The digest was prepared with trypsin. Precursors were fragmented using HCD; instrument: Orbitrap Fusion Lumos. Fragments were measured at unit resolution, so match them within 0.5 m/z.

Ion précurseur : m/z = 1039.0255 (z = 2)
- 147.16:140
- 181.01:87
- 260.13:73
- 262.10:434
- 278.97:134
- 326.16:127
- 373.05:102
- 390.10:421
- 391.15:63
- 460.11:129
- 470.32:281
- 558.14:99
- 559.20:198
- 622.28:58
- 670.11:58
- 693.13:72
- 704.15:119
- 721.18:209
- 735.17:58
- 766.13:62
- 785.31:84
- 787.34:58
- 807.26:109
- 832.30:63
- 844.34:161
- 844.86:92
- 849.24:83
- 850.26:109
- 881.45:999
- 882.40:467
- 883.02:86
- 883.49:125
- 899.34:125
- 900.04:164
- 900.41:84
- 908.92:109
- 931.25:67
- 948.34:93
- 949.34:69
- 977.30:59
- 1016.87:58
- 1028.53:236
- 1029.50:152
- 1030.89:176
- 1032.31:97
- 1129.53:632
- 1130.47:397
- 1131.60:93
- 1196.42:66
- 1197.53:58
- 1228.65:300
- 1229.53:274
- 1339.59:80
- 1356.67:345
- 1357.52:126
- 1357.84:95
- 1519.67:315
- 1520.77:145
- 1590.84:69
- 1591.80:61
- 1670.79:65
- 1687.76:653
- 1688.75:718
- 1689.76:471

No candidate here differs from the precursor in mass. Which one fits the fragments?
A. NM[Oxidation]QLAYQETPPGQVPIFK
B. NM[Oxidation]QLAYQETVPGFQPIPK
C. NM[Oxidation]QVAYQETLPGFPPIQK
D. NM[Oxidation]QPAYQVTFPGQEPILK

D.

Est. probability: 99%
Interpreted peaks: 147.16 y1, 260.13 y2, 470.32 y4, 881.45 y8, 1028.53 y9, 1129.53 y10, 1228.65 y11, 1356.67 y12, 1519.67 y13, 1590.84 y14, 1687.76 y15, 844.34 y15^2, 908.92 y16^2, 262.10 b2, 390.10 b3, 558.14 b5, 721.18 b6, 849.24 b7, 948.34 b8, 1196.42 b10, 1339.59 y12-17, 1670.79 y15-17, 373.05 b3-17, 704.15 b6-17, 832.30 b7-17, 931.25 b8-17, 1032.31 b9-17, 693.13 a6, 391.15 b3 M+1, 882.40 y8 M+1, 949.34 b8 M+1, 1029.50 y9 M+1, 1130.47 y10 M+1, 1197.53 b10 M+1, 1229.53 y11 M+1, 1357.52 y12 M+1, 1520.77 y13 M+1, 1591.80 y14 M+1, 1688.75 y15 M+1